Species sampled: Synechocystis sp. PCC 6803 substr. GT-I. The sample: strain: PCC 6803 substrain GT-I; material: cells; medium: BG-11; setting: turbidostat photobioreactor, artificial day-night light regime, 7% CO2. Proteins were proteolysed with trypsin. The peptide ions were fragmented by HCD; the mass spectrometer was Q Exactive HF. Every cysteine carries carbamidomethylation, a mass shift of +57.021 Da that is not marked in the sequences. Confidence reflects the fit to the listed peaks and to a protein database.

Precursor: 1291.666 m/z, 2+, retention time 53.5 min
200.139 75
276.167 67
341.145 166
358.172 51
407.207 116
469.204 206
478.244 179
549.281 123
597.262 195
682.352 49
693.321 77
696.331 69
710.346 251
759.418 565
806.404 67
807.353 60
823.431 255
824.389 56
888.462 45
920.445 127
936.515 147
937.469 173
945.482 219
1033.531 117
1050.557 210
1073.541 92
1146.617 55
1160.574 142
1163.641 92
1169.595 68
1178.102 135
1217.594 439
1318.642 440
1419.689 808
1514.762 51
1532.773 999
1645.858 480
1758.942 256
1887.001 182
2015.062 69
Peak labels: 276.167 [y2+] | 407.207 [y3+] | 478.244 [y4+] | 549.281 [y5+] | 759.418 [y7+] | 888.462 [y8+] | 945.482 [y9+] | 1073.541 [y10+] | 1160.574 [y11+] | 1217.594 [y12+] | 1318.642 [y13+] | 1419.689 [y14+] | 710.346 [y14++] | 1532.773 [y15+] | 1645.858 [y16+] | 823.431 [y16++] | 1758.942 [y17+] | 1887.001 [y18+] | 2015.062 [y19+] | 1178.102 [y22++] | 696.331 [b6+] | 824.389 [b7+] | 937.469 [b8+] | 1050.557 [b9+] | 1163.641 [b10+] | 1514.762 [y15-H2O+] | 1169.595 [y22-NH3++] | 920.445 [b8-NH3+] | 1033.531 [b9-NH3+] | 1146.617 [b10-NH3+] | 200.139 [a2+] | 341.145 [internal PDQ] | 469.204 [internal PDQQ] | 597.262 [internal PDQQQ]
Possible sequences:
1. NLPDQQQLILTTGSQGEPLAAMTR (almost certain, 99%)
Modifications: none
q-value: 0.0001
Protein match: Ribonuclease J (rnj, P54123)
Organism: Synechocystis sp.
Measured neutral mass: 2581.317 Da
Residues the ladder does not order: N1-L2, P3-Q5, P18-L19, T23-R24